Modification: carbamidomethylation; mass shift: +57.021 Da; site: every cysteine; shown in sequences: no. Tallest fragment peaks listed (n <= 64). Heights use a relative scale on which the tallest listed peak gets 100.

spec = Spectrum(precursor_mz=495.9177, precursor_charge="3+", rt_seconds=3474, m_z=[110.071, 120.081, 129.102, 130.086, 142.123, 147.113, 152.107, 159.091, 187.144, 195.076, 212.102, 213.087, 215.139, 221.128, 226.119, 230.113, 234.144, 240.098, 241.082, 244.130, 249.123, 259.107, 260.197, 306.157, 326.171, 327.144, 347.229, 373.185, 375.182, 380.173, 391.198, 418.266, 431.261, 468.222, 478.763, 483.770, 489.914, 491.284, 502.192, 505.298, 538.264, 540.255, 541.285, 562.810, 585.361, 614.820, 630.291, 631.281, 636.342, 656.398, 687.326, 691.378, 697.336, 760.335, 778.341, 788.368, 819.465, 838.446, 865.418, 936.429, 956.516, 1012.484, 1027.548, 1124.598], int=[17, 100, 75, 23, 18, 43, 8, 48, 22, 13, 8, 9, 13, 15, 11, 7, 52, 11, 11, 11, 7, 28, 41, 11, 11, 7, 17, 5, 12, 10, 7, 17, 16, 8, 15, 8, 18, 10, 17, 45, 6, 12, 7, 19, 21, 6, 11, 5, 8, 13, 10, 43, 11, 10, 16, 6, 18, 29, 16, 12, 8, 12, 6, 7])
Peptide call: QEFDKFWSAISK (prob. 0.99)
Calculated monoisotopic mass: 1484.7300 Da | Matched intensity: 55% | Bond coverage: 10 of 11 | Protein match: Bet v1-like protein (SMACR_00808, A0A8S8ZYQ9) | Protein positions: 34-45 | Taxon: Sordaria macrospora | Termini: one end was not made by the enzyme
Matched peaks: 120.08 is immonium F | 129.10 is y1-18 | 130.09 is y1-17 | 147.11 is y1 | 159.09 is immonium W | 230.11 is a2 | 234.14 is y2 | 240.10 is b2-18 | 241.08 is b2-17 | 244.13 is internal-DK | 347.23 is y3 | 391.20 is internal-FDK | 418.27 is y4 | 483.77 is y8^2 | 489.91 is prec-18^3 | 502.19 is b4-18 | 505.30 is y5 | 538.26 is internal-FDKF | 541.29 is y9^2 | 614.82 is y10^2 | 630.29 is b5-18 | 691.38 is y6 | 778.34 is b6-17 | 838.45 is y7

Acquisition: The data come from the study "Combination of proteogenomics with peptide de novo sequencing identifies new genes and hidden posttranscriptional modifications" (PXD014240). The sample is from Sordaria macrospora. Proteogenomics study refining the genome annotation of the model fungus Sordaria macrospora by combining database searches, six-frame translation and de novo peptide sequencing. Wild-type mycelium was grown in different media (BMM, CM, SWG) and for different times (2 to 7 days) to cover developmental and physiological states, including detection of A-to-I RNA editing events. Sample details: strain: R19027 (wild type); genotype: wild type; genome: PRJNA391581; material: mycelium; time: 7 days; medium: BMM liquid medium; method: trypsin digestion, pH 8. Digest: trypsin.